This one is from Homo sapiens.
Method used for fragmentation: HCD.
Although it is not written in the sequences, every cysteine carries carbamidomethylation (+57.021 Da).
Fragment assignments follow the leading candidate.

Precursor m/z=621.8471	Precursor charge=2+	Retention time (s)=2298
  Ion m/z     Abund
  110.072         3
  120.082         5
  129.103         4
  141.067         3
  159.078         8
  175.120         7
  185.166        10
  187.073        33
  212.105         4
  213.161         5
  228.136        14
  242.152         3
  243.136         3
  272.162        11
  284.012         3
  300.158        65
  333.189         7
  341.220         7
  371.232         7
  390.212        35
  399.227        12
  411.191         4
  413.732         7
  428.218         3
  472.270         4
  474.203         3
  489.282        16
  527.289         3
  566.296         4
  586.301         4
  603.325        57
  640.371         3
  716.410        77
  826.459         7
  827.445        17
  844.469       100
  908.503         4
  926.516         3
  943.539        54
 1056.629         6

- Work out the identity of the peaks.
  175.120 y1; 333.189 y3; 390.212 y4; 489.282 y5; 603.325 y6; 716.410 y7; 844.469 y8; 943.539 y9; 472.270 y9(2+); 1056.629 y10; 187.073 b2; 300.158 b3; 399.227 b4; 527.289 b5; 640.371 b6; 586.301 y6-NH3; 826.459 y8-H2O; 827.445 y8-NH3; 413.732 y8-H2O(2+); 926.516 y9-NH3; 159.078 a2; 272.162 a3; 371.232 a4; 185.166 IV-CO internal; 213.161 IV internal; 228.136 VQ internal; 242.152 QL internal; 243.136 EI internal; 341.220 IVQ internal

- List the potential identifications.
  GEIVQLNVGGTR (99%)